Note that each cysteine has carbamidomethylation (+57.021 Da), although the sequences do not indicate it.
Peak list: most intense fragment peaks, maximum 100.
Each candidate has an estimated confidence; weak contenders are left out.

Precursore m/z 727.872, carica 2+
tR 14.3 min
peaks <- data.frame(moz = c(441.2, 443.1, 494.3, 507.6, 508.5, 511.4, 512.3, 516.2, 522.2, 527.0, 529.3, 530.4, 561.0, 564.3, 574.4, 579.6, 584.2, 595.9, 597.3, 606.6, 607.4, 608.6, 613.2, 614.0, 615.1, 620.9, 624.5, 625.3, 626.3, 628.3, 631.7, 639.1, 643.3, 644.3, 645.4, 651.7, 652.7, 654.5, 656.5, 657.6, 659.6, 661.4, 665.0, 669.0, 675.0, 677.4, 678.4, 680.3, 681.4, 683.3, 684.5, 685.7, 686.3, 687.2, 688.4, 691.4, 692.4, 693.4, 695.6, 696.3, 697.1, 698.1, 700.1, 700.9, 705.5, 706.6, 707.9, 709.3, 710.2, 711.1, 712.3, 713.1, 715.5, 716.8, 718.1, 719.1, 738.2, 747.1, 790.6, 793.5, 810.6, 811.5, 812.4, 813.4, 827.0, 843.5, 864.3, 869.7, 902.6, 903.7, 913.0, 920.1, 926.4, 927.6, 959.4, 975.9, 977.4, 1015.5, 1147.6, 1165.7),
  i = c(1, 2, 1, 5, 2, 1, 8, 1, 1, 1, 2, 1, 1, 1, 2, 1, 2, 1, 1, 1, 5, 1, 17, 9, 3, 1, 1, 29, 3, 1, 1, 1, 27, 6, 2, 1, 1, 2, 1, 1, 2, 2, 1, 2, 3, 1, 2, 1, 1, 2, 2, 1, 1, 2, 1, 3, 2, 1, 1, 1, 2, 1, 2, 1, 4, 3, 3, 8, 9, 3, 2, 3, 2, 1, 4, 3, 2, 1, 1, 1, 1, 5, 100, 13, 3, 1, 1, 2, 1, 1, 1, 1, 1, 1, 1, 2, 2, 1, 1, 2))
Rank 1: TVELSIPADPANLD, very likely
Modified residues: none
Chemical formula: C63H103N15O24
Monoisotopic mass: 1453.7300 Da
Explained intensity: 49%
Bond coverage: 4 of 13
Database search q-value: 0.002
Protein: Acetyl-CoA carboxylase 1 (Acaca, Q5SWU9)
Location: 1991-2004
Taxon: Mus musculus
Residues whose order the peaks leave open: T1-I6, P10-D14
Peak assignments:
512.3: b5-18 or y5-17
529.3: y5
625.3: b6-18
643.3: b6
715.5: y7
811.5: b8
812.4: y8
813.4: y8 isotope

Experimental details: Species: Mus musculus. Digestion enzyme: trypsin. Fragment tolerance: 0.5 m/z.